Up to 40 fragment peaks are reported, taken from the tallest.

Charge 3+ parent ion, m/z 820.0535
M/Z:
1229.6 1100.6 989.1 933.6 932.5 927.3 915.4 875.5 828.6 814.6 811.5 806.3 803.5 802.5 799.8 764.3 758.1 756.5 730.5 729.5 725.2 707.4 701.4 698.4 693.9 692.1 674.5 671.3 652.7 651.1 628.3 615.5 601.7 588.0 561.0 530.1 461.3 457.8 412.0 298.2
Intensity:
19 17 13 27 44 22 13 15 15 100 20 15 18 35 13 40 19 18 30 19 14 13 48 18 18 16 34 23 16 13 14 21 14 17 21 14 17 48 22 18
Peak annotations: 729.5 is y6; 828.6 is y7 +V; 530.1 is y9^2+ +MV; 764.3 is y14^2+; 814.6 is y15^2+ +T; 730.5 is b7; 932.5 is b9 +TT; 1100.6 is b11 +PA; 811.5 is y7-17; 298.2 is b3-17; 915.4 is b9-17; 692.1 is b14-18^2+; 615.5 is b12^2+ or y11^2+; 1229.6 is y11 or b12; 933.6 is b9 isotope
ID: RGTPASC(cam)TTPAENGMVVHTQTDK [99%]
Molecular formula: C99H164N32O37S2
Theoretical neutral mass: 2457.1377 Da
Precursor mass error: +0.4 ppm
Explained intensity: 44%
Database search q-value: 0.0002

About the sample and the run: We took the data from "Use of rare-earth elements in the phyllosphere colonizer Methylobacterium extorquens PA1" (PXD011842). The origin of the sample is Methylorubrum extorquens PA1. Experimental condition: strain: PA1; material: bacterial cells. Proteins were digested with trypsin. Fragmentation: HCD; instrument: Orbitrap Fusion. Expect fragment mass errors of up to 0.5 m/z.